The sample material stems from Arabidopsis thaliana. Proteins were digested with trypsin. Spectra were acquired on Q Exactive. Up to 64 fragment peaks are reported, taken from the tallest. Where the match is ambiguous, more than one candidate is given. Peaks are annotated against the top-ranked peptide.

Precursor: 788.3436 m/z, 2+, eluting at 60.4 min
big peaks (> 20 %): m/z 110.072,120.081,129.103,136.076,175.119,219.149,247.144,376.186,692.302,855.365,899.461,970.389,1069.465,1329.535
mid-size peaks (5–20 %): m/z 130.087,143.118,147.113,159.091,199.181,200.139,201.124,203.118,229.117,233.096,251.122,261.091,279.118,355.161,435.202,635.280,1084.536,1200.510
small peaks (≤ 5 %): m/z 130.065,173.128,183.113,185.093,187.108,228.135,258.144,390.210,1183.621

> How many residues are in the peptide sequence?
13 residues long.

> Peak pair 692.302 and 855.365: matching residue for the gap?
The gap comes to 163.063. The residue that fits is tyrosine (Y), residue mass 163.063.

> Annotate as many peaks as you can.
120.08 -> imm F | 219.15 -> a2 | 855.37 -> y7 | 970.39 -> y8 | 247.14 -> b2 | 175.12 -> y1 | 376.19 -> b3 | 136.08 -> imm Y | 1069.47 -> y9 | 692.30 -> y6 | 1329.54 -> y11 | 1200.51 -> y10 | 435.20 -> y3 | 261.09 -> int(EM) | 229.12 -> int(VE) | 233.10 -> int(EM-CO) | 201.12 -> int(VE-CO) | 635.28 -> y5

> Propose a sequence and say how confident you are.
1. FVEMVDYGAEMER 99%

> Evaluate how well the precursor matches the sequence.
Calc. m/z 788.3445, error -1.2 ppm.

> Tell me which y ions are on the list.
y1, y3, y5, y6, y7, y8, y9, y10 and y11.

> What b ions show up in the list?
b2 and b3.